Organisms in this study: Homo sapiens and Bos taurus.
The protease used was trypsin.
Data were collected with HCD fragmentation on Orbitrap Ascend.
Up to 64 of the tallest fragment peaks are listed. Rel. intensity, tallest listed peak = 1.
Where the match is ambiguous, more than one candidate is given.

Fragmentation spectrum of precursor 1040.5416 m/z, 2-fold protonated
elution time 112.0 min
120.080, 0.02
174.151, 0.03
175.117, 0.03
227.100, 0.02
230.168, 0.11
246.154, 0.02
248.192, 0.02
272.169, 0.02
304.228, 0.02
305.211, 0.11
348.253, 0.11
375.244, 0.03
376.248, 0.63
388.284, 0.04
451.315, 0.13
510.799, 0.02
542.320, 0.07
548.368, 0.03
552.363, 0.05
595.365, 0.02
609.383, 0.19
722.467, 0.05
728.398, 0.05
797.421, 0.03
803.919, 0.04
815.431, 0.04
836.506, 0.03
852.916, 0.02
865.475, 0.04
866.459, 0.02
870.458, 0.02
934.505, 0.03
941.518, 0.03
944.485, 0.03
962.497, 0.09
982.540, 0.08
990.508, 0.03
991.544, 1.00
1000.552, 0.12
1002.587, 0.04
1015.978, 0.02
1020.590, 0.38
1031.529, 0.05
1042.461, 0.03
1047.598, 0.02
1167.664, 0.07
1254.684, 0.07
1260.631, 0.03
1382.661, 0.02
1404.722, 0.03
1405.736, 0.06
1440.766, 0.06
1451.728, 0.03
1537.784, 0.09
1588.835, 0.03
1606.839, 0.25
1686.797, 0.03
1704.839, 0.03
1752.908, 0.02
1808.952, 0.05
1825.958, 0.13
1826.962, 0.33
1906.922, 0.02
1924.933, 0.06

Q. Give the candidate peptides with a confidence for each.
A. [TMTpro]-APS[Phospho]WSFPSNLGTK[TMTpro], probability 99%

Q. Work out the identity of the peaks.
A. immonium F = 120.080, tag ion = 305.211, a1 = 348.253, b1 = 376.248, y1 = 451.315, y7^2+ = 510.799, b3-H3PO4 = 542.320, y2 = 552.363, y3 = 609.383, y4 = 722.467, b4-H3PO4 = 728.398, y12-H3PO4^2+ = 803.919, b5-H3PO4 = 815.431, y5 = 836.506, y12^2+ = 852.916, b6-H3PO4 = 962.497, p-H3PO4^2+ = 991.544, y7-H2O = 1002.587, y7 = 1020.590, p-H2O^2+ = 1031.529, b6-H2O = 1042.461, y8 = 1167.664, y9 = 1254.684, b9-H3PO4 = 1260.631, y10 = 1440.766, y12-H3PO4 = 1606.839, y12-H2O = 1686.797

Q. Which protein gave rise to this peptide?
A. Diphthine methyltransferase (DPH7, Q9BTV6, Homo sapiens), residues 351 to 363.

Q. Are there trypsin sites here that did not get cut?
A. Missed cleavages: none.

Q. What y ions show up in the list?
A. y1, y2, y3, y4, y5, y7, y8, y9, y10 and y12.